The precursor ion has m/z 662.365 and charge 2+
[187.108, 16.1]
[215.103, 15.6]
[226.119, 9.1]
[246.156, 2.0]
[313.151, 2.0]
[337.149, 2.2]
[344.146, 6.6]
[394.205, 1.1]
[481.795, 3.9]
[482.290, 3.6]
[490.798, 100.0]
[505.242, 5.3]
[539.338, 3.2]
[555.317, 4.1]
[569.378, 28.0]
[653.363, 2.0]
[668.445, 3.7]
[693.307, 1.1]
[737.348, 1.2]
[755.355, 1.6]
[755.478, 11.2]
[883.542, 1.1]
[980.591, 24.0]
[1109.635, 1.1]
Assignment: DVEPQSVPLLAR, very strong, 99%
Modifications: none | Monoisotopic mass: 1322.7194 Da | Species: Homo sapiens | Neutral mass: 1322.715 Da
What each peak is: 187.108 (a2), 215.103 (b2), 226.119 (internal-PQ), 246.156 (y2), 313.151 (internal-PQS), 344.146 (b3), 481.795 (y9-H2O^2), 482.290 (y9-NH3^2), 490.798 (y9^2), 555.317 (y10^2), 569.378 (y5), 653.363 (precursor-H2O^2), 668.445 (y6), 737.348 (b7-H2O), 755.355 (b7), 755.478 (y7), 883.542 (y8), 980.591 (y9), 1109.635 (y10)

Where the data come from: Origin (species): Homo sapiens. Frag. method: HCD.